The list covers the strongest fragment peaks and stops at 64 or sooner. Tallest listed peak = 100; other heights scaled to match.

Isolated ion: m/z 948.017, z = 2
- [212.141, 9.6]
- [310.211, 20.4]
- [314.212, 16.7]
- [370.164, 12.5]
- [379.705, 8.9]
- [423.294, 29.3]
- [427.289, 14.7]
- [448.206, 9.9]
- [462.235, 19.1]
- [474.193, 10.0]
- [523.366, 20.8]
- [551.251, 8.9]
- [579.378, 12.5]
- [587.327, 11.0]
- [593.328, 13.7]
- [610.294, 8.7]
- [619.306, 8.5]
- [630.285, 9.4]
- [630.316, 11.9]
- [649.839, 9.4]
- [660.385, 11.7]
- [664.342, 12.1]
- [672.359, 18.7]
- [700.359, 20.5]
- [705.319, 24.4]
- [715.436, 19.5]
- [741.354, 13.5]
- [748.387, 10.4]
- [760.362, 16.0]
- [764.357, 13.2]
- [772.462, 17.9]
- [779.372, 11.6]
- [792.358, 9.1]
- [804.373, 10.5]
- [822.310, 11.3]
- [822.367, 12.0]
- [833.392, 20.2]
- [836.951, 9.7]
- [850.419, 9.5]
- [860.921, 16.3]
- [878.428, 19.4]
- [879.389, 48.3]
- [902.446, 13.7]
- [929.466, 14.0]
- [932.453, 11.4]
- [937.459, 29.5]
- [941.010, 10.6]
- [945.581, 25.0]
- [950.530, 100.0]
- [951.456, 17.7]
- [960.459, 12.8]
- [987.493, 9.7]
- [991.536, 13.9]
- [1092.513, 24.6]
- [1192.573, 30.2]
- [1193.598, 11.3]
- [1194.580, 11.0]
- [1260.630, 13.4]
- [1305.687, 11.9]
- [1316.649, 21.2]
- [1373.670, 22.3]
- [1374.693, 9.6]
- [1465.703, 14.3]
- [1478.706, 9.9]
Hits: {"[Delta:H(2)C(2)]-IVALVGGPC[Carbamidomethyl]TEGPGTIISK": "weak"}
Measured neutral mass: 1894.019 Da
Peak assignments: 715.436 y7+, 772.462 y8+, 630.316 y12++, 1316.649 y13+, 1373.670 y14+, 310.211 b3+, 423.294 b4+, 579.378 b6+

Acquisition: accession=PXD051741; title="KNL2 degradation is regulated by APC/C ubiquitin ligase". The sample was taken from Arabidopsis thaliana. Experimental condition: extract: IgG bead affinity purification, in-gel tryptic digest. Digestion of the proteins employed trypsin. Instrument: maXis.